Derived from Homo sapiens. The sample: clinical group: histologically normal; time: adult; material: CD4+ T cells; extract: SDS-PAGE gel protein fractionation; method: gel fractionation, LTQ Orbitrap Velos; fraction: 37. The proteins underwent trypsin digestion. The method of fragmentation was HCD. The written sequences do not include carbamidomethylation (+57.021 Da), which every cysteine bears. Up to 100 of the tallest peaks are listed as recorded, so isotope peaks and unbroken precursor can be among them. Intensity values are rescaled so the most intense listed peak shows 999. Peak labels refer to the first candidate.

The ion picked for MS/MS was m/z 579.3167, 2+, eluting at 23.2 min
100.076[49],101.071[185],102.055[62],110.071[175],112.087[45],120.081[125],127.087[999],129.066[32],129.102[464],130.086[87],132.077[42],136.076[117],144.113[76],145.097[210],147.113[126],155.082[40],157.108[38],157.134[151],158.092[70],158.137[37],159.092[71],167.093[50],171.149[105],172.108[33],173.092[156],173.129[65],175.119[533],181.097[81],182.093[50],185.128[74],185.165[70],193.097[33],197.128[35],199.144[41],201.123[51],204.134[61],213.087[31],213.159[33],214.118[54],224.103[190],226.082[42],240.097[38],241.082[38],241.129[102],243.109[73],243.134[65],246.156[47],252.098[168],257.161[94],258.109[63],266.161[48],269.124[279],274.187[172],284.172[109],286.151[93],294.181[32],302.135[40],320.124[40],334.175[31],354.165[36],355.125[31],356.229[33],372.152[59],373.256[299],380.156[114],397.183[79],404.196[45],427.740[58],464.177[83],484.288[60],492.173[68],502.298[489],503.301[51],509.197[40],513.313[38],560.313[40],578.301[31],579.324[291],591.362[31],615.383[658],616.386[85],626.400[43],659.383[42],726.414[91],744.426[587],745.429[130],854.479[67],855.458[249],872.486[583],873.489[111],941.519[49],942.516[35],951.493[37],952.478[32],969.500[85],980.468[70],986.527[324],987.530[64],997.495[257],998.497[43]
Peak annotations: 101.071 Q immonium; 102.055 E immonium; 112.087 R-NH3 immonium; 144.113 a1; 157.108 y1-H2O; 158.092 y1-NH3; 171.149 internal-VV-CO; 172.108 b1; 175.119 y1; 199.144 internal-VV; 240.097 internal-QE-H2O; 243.109 internal-NQ; 243.134 internal-EL; 257.161 y2-NH3; 258.109 internal-QE; 269.124 b2-NH3; 274.187 y2; 286.151 b2; 356.229 y3-NH3; 372.152 internal-NQE; 373.256 y3; 397.183 b3-NH3; 427.740 y7-H2O 2+; 484.288 y4-H2O; 502.298 y4; 503.301 y4 M+1; 615.383 y5; 616.386 y5 M+1; 726.414 y6-H2O; 744.426 y6; 745.429 y6 M+1; 854.479 y7-H2O; 855.458 y7-NH3; 872.486 y7; 873.489 y7 M+1; 969.500 y8-NH3; 986.527 y8; 987.530 y8 M+1
Proposed peptide: (+43.01)-KNQELEVVR
Match confidence: 0.99
Modifications: carbamylation on the N-terminus
Calculated mass: 1156.6200 Da
Precursor error: -1.0 ppm
Protein match: Dynactin subunit 1 (DCTN1, Q14203)
Location: 398-406
Residues the ladder does not order: none